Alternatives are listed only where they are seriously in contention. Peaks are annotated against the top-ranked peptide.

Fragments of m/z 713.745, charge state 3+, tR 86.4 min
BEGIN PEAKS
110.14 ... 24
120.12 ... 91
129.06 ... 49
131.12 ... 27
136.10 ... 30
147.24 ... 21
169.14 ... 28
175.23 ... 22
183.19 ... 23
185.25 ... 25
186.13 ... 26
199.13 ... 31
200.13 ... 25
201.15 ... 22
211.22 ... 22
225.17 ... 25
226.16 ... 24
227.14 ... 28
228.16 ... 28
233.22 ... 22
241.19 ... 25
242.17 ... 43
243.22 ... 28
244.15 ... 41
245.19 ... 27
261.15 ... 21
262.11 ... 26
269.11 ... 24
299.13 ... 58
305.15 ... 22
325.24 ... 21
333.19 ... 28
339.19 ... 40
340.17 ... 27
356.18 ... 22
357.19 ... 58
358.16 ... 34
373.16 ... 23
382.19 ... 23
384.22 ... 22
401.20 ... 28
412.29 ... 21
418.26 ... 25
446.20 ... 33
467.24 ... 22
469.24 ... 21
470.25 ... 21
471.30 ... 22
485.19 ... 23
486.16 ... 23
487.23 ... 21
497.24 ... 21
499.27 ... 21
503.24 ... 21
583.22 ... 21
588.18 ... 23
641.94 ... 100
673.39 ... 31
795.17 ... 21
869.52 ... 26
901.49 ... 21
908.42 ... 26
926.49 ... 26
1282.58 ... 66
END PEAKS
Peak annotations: y2 +DK = 262.11 | y5 +K[Carbamidomethyl]LI = 673.39 | y7 +DL = 901.49 | y11 = 1282.58 | y11²⁺ = 641.94 | b2 +IQ = 242.17 | b3 +G = 299.13 | b4 +I = 412.29 | b5 +G = 469.24 | y1-H2O = 129.06 | y2-H2O = 244.15 | y3-H2O = 357.19 | y4-NH3 = 471.30 | b11-H2O²⁺ = 497.24 | a4 = 384.22 | immonium F = 120.12
Putative IDs:
1. IQGIGAGFIPGNLDLK[Carbamidomethyl]LIDK - 40%

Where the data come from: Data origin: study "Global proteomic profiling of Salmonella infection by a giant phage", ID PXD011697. The biological material was derived from Salmonella phage SPN3US. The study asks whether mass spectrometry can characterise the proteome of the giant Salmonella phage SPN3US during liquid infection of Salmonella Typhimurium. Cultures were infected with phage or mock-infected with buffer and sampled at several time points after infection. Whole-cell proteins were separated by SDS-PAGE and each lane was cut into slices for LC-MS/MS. The sample: material: cells; medium: M9CA medium with glucose. Enzymatic digestion was performed using trypsin. The mass spectrometer used for acquisition was Orbitrap Fusion Lumos. Low-resolution MS/MS; allow 0.5 m/z on fragment masses.